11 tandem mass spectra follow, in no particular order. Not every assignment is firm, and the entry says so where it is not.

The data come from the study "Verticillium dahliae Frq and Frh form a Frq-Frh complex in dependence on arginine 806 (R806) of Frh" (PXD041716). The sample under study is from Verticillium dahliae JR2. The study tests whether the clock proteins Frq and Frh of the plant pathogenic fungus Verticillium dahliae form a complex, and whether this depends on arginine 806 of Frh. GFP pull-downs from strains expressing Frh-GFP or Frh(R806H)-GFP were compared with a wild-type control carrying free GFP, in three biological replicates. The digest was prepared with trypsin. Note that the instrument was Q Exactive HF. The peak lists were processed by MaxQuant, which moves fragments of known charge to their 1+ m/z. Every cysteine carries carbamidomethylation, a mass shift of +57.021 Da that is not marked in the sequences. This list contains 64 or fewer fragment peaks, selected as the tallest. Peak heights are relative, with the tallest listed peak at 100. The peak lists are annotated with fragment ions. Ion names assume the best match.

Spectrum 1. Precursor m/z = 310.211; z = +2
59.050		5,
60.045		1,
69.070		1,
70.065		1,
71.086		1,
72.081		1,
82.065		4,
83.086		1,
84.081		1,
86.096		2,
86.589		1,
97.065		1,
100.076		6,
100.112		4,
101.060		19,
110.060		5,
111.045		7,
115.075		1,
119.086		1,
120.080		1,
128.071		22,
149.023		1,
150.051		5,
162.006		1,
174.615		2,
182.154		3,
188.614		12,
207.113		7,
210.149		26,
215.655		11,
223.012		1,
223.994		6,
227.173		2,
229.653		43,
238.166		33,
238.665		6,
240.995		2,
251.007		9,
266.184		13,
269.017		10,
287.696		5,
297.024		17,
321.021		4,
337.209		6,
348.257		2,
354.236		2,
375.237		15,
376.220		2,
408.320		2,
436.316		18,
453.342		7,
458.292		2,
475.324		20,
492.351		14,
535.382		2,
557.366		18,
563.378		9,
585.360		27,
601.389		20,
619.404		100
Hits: unknown

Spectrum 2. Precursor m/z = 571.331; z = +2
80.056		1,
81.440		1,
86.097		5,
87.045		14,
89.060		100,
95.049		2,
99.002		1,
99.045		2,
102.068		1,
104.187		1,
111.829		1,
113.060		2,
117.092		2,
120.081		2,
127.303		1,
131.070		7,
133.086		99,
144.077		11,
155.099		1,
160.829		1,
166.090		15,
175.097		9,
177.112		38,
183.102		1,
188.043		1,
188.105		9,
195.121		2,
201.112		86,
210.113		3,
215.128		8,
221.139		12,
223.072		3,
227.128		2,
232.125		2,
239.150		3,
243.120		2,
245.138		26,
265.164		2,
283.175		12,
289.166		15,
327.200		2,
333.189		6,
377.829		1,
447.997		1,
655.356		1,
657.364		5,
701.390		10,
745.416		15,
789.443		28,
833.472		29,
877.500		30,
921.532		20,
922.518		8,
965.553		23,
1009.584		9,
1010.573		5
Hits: unassigned

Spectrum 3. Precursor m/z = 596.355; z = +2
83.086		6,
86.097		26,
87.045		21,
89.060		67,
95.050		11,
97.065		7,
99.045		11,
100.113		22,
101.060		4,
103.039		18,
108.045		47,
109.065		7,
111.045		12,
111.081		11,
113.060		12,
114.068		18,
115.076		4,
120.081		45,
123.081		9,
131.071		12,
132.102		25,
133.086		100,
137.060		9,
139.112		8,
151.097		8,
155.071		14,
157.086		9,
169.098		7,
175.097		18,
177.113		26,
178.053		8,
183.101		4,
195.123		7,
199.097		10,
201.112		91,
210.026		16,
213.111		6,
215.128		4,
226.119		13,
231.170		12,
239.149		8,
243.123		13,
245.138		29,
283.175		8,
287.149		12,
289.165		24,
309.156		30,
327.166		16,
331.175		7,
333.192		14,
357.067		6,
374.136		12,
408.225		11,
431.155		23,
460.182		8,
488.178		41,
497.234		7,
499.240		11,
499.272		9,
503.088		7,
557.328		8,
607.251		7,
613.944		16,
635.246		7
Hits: no confident match

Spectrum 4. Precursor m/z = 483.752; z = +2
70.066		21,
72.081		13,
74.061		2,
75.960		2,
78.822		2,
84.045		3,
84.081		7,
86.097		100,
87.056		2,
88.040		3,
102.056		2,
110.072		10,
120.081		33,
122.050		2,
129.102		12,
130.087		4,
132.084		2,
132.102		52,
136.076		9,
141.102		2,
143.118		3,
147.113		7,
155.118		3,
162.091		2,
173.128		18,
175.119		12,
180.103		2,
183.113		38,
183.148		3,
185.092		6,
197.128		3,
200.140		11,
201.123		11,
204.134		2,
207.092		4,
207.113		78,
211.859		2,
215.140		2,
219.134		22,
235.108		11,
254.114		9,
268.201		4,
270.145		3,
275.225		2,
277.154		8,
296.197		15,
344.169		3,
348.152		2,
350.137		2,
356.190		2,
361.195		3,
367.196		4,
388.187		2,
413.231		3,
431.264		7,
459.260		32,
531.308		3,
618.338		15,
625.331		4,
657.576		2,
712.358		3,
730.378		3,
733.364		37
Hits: unidentified

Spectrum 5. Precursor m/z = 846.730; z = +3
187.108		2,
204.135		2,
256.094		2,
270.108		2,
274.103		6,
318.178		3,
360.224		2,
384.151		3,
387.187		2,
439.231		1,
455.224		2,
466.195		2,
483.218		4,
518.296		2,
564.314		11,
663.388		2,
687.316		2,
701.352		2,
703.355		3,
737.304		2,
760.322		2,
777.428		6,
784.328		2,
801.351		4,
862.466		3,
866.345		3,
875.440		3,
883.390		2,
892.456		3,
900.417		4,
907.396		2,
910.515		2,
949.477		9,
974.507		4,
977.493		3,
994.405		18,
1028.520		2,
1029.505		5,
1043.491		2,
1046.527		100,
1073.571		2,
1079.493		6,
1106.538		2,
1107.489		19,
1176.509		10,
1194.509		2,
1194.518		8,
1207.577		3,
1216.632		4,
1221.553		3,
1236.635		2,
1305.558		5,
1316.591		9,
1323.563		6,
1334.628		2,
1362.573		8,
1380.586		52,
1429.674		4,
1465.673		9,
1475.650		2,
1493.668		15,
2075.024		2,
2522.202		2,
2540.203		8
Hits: no reliable match

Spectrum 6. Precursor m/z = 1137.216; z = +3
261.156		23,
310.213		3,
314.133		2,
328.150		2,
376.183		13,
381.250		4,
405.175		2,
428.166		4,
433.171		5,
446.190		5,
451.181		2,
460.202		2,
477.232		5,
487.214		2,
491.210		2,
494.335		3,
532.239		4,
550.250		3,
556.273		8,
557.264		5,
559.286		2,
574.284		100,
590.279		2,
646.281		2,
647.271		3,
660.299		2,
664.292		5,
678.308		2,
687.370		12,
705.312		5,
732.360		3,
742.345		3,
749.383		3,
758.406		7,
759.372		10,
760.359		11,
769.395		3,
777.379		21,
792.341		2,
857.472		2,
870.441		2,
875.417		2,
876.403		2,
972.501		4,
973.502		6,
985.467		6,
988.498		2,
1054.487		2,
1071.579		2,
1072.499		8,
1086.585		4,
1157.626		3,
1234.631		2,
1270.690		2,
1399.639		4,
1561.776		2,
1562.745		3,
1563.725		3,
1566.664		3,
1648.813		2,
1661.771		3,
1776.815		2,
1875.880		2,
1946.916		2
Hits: unknown

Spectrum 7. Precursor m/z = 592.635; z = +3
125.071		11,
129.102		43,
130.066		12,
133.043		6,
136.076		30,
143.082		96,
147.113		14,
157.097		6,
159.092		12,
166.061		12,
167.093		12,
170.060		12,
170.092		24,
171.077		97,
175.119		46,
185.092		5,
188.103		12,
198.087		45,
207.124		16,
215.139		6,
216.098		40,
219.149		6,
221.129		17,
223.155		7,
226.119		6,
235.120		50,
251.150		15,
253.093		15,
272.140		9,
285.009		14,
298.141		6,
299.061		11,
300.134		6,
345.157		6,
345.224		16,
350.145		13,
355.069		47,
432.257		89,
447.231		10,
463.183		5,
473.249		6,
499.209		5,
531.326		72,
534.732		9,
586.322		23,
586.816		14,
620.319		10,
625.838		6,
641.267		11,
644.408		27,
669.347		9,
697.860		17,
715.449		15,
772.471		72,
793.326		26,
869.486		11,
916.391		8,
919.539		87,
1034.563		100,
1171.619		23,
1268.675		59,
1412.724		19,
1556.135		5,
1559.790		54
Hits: no peptide assigned

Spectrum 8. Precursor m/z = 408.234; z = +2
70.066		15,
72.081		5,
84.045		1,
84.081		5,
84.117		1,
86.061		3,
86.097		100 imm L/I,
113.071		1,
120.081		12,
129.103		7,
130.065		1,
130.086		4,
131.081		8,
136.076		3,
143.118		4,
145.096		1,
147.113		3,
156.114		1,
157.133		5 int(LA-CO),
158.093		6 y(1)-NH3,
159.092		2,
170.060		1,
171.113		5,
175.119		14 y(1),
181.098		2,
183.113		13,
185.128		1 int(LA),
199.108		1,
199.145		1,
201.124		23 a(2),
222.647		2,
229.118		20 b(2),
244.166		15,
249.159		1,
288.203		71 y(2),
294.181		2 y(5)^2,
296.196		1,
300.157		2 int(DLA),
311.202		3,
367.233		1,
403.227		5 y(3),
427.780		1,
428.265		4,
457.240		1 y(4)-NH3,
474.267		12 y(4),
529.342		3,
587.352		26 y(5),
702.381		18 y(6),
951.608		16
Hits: {"LDLADIR": "95%"}

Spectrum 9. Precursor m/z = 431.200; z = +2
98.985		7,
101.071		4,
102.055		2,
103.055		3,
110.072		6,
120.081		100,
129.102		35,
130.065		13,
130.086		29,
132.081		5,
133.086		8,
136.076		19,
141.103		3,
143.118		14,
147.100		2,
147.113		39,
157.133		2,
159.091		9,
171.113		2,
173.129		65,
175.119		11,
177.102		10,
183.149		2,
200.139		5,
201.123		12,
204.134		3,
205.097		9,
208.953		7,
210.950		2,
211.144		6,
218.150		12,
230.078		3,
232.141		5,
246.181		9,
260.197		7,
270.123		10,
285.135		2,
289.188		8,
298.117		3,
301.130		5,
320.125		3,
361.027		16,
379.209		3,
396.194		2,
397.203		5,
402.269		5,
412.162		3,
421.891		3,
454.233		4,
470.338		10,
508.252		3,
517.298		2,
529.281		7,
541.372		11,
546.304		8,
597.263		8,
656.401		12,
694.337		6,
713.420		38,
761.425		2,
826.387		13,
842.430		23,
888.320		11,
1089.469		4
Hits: no confident match

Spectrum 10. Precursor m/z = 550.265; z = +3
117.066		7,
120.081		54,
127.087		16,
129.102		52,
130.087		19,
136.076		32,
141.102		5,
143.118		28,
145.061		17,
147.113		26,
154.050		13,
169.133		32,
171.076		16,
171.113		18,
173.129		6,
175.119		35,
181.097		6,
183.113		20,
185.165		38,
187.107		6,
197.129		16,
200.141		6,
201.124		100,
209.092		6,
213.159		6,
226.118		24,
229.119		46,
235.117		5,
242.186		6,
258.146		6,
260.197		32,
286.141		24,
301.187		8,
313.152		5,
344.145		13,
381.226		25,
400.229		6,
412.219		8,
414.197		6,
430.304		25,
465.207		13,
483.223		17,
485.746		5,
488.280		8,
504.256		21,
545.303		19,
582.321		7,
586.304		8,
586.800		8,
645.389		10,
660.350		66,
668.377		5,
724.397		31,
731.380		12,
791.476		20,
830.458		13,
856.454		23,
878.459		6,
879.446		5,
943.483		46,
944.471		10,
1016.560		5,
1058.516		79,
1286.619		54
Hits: not identified

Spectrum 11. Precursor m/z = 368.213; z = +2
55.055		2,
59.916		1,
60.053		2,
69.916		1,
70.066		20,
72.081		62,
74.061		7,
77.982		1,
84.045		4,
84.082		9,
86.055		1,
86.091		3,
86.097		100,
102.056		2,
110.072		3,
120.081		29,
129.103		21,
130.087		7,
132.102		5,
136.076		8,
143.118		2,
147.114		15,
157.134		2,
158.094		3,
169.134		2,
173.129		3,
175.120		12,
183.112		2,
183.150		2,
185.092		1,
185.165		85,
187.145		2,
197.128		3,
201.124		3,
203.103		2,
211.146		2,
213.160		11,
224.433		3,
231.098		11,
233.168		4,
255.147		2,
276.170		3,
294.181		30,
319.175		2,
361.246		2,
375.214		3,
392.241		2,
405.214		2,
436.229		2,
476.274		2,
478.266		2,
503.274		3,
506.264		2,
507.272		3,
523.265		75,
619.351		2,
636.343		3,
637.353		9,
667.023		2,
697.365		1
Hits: none found